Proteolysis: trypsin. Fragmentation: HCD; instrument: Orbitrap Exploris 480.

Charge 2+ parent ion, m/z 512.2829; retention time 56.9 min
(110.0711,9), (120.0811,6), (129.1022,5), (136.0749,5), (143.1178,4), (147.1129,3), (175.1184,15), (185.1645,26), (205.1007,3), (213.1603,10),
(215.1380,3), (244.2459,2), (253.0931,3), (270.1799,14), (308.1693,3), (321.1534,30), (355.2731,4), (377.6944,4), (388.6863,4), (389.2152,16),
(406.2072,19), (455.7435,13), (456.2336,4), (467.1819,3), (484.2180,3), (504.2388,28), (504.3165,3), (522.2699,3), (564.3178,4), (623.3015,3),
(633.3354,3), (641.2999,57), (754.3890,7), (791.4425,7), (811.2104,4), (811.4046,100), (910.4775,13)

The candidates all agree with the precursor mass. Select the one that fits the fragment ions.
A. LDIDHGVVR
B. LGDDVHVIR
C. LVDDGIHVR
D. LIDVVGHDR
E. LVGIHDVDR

E, that is, LVGIHDVDR.

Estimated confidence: 99%
Identified fragments:
y1: 175.1184
y3: 389.2152
y4: 504.2388
y5: 641.2999
y5++: 321.1534
y6: 754.3890
y6++: 377.6944
y7: 811.4046
y7++: 406.2072
y8: 910.4775
y8++: 455.7435
b2: 213.1603
b3: 270.1799
y5-H2O: 623.3015
a2: 185.1645
HD internal: 253.0931
GIH internal: 308.1693
immonium H: 110.0711